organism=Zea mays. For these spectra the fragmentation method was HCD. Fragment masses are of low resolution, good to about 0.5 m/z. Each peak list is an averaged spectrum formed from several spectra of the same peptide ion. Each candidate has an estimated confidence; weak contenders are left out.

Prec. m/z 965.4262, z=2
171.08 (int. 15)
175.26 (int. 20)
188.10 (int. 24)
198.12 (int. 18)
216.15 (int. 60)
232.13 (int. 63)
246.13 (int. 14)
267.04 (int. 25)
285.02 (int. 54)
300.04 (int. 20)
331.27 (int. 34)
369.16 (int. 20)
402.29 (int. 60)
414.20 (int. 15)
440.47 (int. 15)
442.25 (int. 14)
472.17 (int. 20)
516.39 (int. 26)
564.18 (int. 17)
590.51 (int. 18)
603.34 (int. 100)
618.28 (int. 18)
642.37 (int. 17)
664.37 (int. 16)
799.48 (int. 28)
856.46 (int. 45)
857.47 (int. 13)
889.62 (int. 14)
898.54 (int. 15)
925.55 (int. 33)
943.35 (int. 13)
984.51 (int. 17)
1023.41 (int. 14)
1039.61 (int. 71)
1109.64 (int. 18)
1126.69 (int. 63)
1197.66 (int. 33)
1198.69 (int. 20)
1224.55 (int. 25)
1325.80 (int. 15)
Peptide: NTSFGGAASNS[Phospho]GPVSNAVGR
Certainty: 90%
Competing matches: NTSFGGAAS[Phospho]NSGPVSNAVGR (prob. 10%)
Share of listed intensity explained: 70%
Cleavages seen: 12 of 19
Fragment annotation, assuming the first: y6 (603.34); y11-98 (1039.61); y2 (232.13); y12-98 (1126.69); y4 (402.29); b2 (216.15); y9 (856.46); y3 (331.27); y13-98 (1197.66); y10-98 (925.55); y8 (799.48); y5 (516.39); y12 (1224.55); a2 (188.10); y13-98+i (1198.69); y1 (175.26); b2-18 (198.12); b7-17 (618.28); b6 (564.18); y15-98 (1325.80); y10 (1023.41); y9+i (857.47)